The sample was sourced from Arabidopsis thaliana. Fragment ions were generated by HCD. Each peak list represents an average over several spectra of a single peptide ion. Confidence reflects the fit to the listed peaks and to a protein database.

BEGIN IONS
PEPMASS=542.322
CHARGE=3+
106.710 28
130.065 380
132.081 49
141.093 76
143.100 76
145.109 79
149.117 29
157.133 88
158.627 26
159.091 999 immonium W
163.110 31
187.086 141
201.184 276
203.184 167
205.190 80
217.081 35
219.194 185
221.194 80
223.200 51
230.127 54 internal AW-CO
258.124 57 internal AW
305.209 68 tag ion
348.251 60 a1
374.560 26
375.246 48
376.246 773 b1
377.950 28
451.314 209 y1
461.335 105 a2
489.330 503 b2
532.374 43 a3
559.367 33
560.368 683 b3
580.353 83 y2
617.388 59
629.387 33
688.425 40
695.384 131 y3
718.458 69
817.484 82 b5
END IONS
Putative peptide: (itraq8)-AIAWAIDEK(itraq8)
Estimated probability: 0.99
Alternatives: -
PTMs: an iTRAQ 8-plex tag on the N-terminus and an iTRAQ 8-plex tag on K9
Elemental formula: C61[13C]14H121N17[15N]2O20
Monoisotopic mass: 1623.9446 Da
Intensity explained: 63%
Cleavages seen: 7 of 8
Stretches of unproven order: W4-A5